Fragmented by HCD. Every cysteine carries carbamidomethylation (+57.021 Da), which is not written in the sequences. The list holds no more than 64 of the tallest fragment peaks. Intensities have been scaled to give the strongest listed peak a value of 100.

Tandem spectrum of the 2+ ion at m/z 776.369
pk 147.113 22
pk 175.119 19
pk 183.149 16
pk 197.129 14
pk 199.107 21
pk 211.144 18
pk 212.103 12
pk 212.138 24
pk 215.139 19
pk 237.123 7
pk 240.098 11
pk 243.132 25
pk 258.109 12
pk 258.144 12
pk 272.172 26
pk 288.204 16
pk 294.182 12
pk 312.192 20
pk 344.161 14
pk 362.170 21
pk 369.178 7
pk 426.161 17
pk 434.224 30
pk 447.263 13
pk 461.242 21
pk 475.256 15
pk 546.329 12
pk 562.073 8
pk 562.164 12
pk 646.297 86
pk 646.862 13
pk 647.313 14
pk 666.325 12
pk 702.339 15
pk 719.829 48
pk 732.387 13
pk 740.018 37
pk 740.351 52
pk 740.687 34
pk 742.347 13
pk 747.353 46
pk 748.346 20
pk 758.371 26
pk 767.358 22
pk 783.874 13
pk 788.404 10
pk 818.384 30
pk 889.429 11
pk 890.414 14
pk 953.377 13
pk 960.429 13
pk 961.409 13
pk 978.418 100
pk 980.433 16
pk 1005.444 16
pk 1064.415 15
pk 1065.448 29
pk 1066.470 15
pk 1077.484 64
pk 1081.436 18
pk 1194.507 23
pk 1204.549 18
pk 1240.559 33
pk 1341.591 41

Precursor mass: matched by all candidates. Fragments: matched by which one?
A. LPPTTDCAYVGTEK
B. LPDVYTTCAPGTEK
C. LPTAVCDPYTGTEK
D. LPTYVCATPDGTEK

Candidate D. Number of matched b and y ions: 5 for A, 5 for B, 7 for C and 13 for D.

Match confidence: almost certain, 99%
Fragment assignments: 147.113 is y1+, 183.149 is a2+, 199.107 is int(PT), 211.144 is b2+, 258.144 is y2-H2O+, 294.182 is b3-H2O+, 312.192 is b3+, 344.161 is int(PTY-H2O), 362.170 is int(PTY), 434.224 is y4+, 447.263 is a4+, 461.242 is int(PTYV), 475.256 is b4+, 646.297 is y6+, 719.829 is y13++, 747.353 is y7+, 767.358 is prec-H2O++, 818.384 is y8+, 978.418 is y9+, 1077.484 is y10+, 1240.559 is y11+, 1341.591 is y12+